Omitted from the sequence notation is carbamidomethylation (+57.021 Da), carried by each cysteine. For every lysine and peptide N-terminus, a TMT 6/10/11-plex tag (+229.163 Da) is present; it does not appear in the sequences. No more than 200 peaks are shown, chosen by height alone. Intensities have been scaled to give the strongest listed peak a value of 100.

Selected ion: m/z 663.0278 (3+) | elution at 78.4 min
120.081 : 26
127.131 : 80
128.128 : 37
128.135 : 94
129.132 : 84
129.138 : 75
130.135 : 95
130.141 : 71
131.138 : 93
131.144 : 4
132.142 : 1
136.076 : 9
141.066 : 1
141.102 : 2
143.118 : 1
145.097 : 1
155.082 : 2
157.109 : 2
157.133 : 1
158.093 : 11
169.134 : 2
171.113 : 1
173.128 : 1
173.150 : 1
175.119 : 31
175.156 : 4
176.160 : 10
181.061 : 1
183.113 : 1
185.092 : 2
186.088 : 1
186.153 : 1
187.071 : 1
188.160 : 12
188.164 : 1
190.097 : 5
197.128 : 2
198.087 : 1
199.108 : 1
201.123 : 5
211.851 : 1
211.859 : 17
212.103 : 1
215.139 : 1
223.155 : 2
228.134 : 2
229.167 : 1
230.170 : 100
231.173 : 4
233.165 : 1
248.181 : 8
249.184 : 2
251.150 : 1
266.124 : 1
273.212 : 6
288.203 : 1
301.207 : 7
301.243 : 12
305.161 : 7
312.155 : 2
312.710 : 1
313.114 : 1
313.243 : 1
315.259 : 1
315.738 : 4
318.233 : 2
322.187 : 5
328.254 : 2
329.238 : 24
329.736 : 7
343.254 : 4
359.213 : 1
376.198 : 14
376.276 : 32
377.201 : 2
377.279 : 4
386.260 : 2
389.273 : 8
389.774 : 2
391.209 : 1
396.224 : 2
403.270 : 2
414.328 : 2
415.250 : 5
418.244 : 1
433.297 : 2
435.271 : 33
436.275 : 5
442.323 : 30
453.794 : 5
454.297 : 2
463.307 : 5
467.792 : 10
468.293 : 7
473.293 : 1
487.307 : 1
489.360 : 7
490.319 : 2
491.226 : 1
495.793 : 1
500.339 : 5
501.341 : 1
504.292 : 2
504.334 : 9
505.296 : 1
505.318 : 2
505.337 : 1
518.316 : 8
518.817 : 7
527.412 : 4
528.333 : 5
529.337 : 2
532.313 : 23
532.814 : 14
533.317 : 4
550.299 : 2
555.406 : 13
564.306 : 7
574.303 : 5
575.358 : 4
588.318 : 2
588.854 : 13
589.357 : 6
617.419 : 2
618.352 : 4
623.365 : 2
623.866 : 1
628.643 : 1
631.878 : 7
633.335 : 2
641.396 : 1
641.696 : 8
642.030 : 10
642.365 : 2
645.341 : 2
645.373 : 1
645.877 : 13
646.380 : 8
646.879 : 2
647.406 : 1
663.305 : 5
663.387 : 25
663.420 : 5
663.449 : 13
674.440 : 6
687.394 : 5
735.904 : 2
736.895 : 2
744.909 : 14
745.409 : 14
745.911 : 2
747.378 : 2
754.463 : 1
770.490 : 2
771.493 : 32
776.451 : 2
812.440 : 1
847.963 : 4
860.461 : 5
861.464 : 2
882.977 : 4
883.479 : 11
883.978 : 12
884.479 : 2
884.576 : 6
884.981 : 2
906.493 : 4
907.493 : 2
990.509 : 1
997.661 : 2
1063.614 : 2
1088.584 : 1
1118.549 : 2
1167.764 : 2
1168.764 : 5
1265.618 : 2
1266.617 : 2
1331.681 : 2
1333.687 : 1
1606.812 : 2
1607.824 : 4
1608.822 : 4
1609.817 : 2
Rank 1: AKFEELNM[+15.9949]DLFR
How sure: 0.99
Monoisotopic mass: 1986.0650 Da
Intensity explained: 63%
Bond coverage: 11 of 11
Protein's organism: Mus musculus
Precursor neutral mass: 1986.062 Da
Order not fixed by the main ion series: none
Interpreted peaks:
120.081 → F immonium
127.131 → reporter ion
128.128 → reporter ion
128.135 → reporter ion
129.132 → reporter ion
129.138 → reporter ion
130.135 → reporter ion
130.141 → reporter ion
131.138 → reporter ion
131.144 → reporter ion
132.142 → reporter ion+i
157.109 → y_1-H2O
158.093 → y_1-NH3
175.119 → y_1
230.170 → whole tag
231.173 → whole tag+i
273.212 → a_1
301.207 → b_1
305.161 → y_2-NH3
322.187 → y_2
329.736 → b_2^2
403.270 → b_3^2
418.244 → y_3-NH3
435.271 → y_3
436.275 → y_3+i
467.792 → b_4^2
468.293 → b_4^2+i
532.313 → b_5^2
532.814 → b_5^2+i
533.317 → b_5^2+2i
550.299 → y_4
588.854 → b_6^2
589.357 → b_6^2+i
633.335 → y_5-CH4SO
641.696 → precursor-CH4SO^3
642.030 → precursor-CH4SO^3+i
642.365 → precursor-CH4SO^3+2i
645.877 → b_7^2
646.380 → b_7^2+i
646.879 → b_7^2+2i
747.378 → y_6-CH4SO
860.461 → y_7-CH4SO
861.464 → y_7-CH4SO+i
1063.614 → b_5
1118.549 → y_9-CH4SO
1265.618 → y_10-CH4SO
1266.617 → y_10-CH4SO+i
Another precursor seems to contribute: VLLPGLQK [z=2] - y_1 376.276, b_2 442.323, y_2 504.334, b_3 555.406, y_3 617.419, y_4 674.440, y_5 771.493, y_6 884.576, y_7 997.661

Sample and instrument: The sample was taken from Mus musculus. Sample conditions: material: liver. Proteolysis was carried out with trypsin. Acquisition was done on Q Exactive HF.